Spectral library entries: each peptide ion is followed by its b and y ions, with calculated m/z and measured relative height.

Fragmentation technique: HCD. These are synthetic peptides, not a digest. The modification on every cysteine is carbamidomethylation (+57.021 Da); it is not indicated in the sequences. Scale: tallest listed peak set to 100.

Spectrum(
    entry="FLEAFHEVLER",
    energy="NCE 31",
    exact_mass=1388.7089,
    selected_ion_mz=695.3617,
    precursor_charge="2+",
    ions=[
    (175.1190, 32, "y1"),
    (261.1598, 62, "b2"),
    (304.1616, 7, "y2"),
    (390.2024, 33, "b3"),
    (391.7114, 32, "y6++"),
    (417.2456, 16, "y3"),
    (461.2395, 17, "b4"),
    (465.2456, 19, "y7++"),
    (500.7642, 30, "y8++"),
    (516.3140, 25, "y4"),
    (565.2855, 57, "y9++"),
    (608.3079, 5, "b5"),
    (621.8275, 40, "y10++"),
    (645.3566, 49, "y5"),
    (745.3668, 9, "b6"),
    (782.4155, 100, "y6"),
    (874.4094, 7, "b7"),
    (929.4839, 66, "y7"),
    (973.4778, 6, "b8"),
    (1000.5211, 62, "y8"),
    (1086.5619, 3, "b9"),
    (1129.5636, 92, "y9"),
    (1215.6045, 4, "b10"),
    (1242.6477, 5, "y10")
]
)

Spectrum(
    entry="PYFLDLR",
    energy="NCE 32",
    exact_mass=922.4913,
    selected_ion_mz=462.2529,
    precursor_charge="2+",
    ions=[
    (175.1190, 15, "y1"),
    (261.1234, 29, "b2"),
    (288.2030, 100, "y2"),
    (403.2299, 7, "y3"),
    (408.1918, 6, "b3"),
    (516.3140, 17, "y4"),
    (636.3028, 6, "b5"),
    (663.3824, 83, "y5"),
    (826.4457, 63, "y6")
]
)

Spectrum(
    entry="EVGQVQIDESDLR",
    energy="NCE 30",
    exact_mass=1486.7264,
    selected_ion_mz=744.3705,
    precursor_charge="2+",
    ions=[
    (175.1190, 7, "y1"),
    (229.1183, 17, "b2"),
    (288.2030, 48, "y2"),
    (414.1983, 22, "b4"),
    (490.2620, 16, "y4"),
    (513.2667, 14, "b5"),
    (619.3046, 24, "y5"),
    (734.3315, 58, "y6"),
    (847.4156, 65, "y7"),
    (975.4742, 100, "y8"),
    (1074.5426, 66, "y9"),
    (1259.6227, 26, "y11")
]
)

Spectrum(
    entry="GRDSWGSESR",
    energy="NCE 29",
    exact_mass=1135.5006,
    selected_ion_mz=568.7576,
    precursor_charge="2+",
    ions=[
    (175.1190, 20, "y1"),
    (214.1299, 10, "b2"),
    (262.1510, 100, "y2"),
    (329.1568, 20, "b3"),
    (416.1888, 4, "b4"),
    (478.2256, 3, "y4"),
    (535.2471, 28, "y5"),
    (540.2469, 2, "y9++"),
    (602.2681, 7, "b5"),
    (659.2896, 5, "b6"),
    (721.3264, 11, "y6"),
    (746.3217, 11, "b7"),
    (808.3584, 25, "y7"),
    (875.3642, 80, "b8"),
    (923.3854, 29, "y8"),
    (962.3962, 11, "b9")
]
)

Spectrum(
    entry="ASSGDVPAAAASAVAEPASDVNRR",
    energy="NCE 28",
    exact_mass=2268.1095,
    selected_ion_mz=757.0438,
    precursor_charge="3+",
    ions=[
    (159.0764, 1, "b2"),
    (418.1569, 3, "b5"),
    (517.2253, 4, "b6"),
    (544.3314, 1, "y4"),
    (686.3524, 2, "y13++"),
    (721.8710, 3, "y14++"),
    (792.9081, 5, "y16++"),
    (828.4266, 4, "y17++"),
    (876.9530, 100, "y18++"),
    (914.4802, 1, "y8"),
    (926.4872, 8, "y19++"),
    (984.0007, 3, "y20++"),
    (1012.5114, 5, "y21++"),
    (1056.0275, 5, "y22++")
]
)

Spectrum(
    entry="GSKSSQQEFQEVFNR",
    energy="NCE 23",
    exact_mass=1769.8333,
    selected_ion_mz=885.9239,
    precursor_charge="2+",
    ions=[
    (175.1190, 27, "y1"),
    (273.1557, 32, "b3"),
    (289.1619, 50, "y2"),
    (360.1878, 36, "b4"),
    (436.2303, 100, "y3"),
    (447.2198, 9, "b5"),
    (535.2987, 64, "y4"),
    (575.2784, 41, "b6"),
    (664.3413, 36, "y5"),
    (703.3369, 32, "b7"),
    (792.3999, 32, "y6"),
    (813.8972, 77, "y13++"),
    (939.4683, 73, "y7"),
    (979.4479, 27, "b9"),
    (1068.5109, 59, "y8"),
    (1196.5695, 55, "y9"),
    (1236.5491, 36, "b11"),
    (1324.6281, 14, "y10"),
    (1335.6176, 55, "b12"),
    (1411.6600, 41, "y11"),
    (1482.6859, 14, "b13"),
    (1498.6921, 41, "y12")
]
)